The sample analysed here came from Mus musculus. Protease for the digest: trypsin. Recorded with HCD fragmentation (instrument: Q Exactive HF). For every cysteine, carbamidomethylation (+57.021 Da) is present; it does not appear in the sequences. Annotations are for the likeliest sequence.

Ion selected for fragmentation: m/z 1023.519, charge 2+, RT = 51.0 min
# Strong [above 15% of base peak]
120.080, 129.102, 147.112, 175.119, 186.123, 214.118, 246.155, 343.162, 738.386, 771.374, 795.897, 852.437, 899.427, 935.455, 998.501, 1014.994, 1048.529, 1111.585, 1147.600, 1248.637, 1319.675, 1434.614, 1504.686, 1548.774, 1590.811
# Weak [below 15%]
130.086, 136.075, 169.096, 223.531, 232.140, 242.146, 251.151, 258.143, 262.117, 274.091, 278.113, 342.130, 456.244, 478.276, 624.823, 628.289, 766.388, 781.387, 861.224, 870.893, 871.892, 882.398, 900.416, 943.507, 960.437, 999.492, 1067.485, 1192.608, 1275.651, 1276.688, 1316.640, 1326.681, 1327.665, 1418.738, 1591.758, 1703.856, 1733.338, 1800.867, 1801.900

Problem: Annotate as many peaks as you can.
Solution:
| m/z | ion |
|---|---|
| 175.119 | y1+ |
| 186.123 | a2+ |
| 214.118 | b2+ |
| 246.155 | y2+ |
| 251.151 | internal HL |
| 343.162 | b3+ |
| 456.244 | b4+ |
| 478.276 | internal HLVQ |
| 624.823 | y11++ |
| 628.289 | b6+ |
| 738.386 | y14++ |
| 771.374 | y7+ |
| 795.897 | y15++ |
| 852.437 | y16++ |
| 882.398 | y8-NH3+ |
| 899.427 | y8+ |
| 935.455 | b9+ |
| 998.501 | y9+ |
| 1014.994 | precursor-NH3++ |
| 1048.529 | b10+ |
| 1111.585 | y10+ |
| 1147.600 | b11+ |
| 1248.637 | y11+ |
| 1275.651 | b12+ |
| 1319.675 | y12+ |
| 1418.738 | y13+ |
| 1590.811 | y15+ |
| 1703.856 | y16+ |
| 1800.867 | b17+ |

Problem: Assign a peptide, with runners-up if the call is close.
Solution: NVELN(deam)GVAHLVQPNQADAR
Chance of being right: 0.99

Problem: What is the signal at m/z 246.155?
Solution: The peak at m/z 246.155 comes from y2+, that is, the last 2 residues (AR), charge 1+.

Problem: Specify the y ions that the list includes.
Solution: y1, y2, y7, y8, y9, y10, y11, y12, y13, y14, y15 and y16.

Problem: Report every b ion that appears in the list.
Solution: b2, b3, b4, b6, b9, b10, b11, b12 and b17.